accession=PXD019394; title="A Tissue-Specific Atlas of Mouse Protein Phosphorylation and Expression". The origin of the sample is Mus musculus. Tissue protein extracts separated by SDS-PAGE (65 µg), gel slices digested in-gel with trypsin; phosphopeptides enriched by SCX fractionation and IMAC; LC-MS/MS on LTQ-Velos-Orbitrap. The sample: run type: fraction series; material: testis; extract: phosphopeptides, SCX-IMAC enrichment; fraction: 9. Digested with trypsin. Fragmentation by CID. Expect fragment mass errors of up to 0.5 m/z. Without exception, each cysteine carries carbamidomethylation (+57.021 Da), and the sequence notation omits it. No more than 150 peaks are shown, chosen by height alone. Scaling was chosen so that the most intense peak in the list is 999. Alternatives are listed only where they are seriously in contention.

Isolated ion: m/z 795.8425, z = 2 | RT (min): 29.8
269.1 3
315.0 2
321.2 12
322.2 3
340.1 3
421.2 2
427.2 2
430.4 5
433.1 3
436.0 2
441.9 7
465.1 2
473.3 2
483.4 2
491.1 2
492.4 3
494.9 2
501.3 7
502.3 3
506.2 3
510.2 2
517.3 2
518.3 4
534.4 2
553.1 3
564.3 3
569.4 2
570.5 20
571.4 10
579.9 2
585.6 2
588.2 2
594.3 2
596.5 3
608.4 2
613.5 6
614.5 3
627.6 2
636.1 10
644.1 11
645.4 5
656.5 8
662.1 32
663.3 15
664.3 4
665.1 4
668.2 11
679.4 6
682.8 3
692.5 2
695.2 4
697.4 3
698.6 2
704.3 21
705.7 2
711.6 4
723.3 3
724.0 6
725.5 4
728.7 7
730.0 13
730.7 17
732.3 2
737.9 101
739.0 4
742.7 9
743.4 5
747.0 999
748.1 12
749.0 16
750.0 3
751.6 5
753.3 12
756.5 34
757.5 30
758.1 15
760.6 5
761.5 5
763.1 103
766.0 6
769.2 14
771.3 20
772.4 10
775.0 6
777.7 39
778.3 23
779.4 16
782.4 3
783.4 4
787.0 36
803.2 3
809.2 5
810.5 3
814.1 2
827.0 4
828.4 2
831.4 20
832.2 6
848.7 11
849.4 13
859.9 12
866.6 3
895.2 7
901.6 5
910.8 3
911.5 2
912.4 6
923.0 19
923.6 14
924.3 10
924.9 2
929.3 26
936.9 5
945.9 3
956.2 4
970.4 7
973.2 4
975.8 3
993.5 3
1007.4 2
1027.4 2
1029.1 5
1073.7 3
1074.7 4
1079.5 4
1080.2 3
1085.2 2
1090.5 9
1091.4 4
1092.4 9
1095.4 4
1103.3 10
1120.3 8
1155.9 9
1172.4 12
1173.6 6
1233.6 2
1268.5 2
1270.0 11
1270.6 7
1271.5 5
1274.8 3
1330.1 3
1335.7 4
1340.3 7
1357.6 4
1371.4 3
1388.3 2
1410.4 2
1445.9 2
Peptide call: ASS[Phospho]RVSGGFPEDSSK
P(correct): 20%
Runners-up: AS[Phospho]SRVSGGFPEDSSK (20%); ASSRVS[Phospho]GGFPEDSSK (20%)
Positional isomers that this scan does not fully resolve.
Ions assigned, assuming the first: parent-H3PO4++ = 747.0; parent-H2O++ = 787.0; y6 = 662.1; b9 = 929.3; y6 isotope = 663.3